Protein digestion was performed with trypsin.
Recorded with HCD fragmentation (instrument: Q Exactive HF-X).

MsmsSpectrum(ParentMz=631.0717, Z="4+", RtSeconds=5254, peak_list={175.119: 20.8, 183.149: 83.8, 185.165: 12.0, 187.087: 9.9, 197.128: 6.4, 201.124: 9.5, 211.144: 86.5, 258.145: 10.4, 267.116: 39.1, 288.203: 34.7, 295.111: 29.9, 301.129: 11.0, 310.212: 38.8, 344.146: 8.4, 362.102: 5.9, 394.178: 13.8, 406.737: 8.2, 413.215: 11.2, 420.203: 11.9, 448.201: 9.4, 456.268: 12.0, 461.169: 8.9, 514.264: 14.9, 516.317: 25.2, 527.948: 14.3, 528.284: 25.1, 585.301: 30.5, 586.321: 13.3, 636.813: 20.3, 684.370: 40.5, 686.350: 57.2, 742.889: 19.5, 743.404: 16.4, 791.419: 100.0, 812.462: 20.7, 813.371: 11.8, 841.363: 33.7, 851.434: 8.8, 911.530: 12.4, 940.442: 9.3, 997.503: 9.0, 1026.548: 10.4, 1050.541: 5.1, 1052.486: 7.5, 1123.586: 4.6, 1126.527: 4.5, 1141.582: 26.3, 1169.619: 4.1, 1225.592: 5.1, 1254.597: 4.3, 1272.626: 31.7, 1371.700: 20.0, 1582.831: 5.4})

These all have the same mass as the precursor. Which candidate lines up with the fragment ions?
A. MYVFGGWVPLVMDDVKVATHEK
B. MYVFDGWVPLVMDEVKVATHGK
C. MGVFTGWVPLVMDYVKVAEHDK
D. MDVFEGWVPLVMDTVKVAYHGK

Select A (MYVFGGWVPLVMDDVKVATHEK). How many b and y ions match? 21 for A, 2 for B, 1 for C and 0 for D.

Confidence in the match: confident
Fragment annotation:
- y14++, 791.42
- internal-PL, 211.14
- internal-PL-CO, 183.15
- y12++, 686.35
- y6, 684.37
- a2, 267.12
- internal-VPL, 310.21
- b7, 841.36
- y11, 1272.63
- y5, 585.30
- b2, 295.11
- y10, 1141.58
- y14+++ iso1, 528.28
- y7, 812.46
- y11++, 636.81
- y12, 1371.70
- y13++, 742.89
- y4, 514.26
- y14+++, 527.95
- b3, 394.18
- y8, 911.53
- y8++, 456.27
- a7, 813.37
- y3, 413.22
- internal-GGW, 301.13
- y9, 1026.55
- y2-H2O, 258.15
- b8, 940.44
- internal-VMDD, 461.17
- y7++, 406.74
- internal-VP, 197.13
- internal-MDD, 362.10
- y10-H2O, 1123.59
- y11-H2O, 1254.60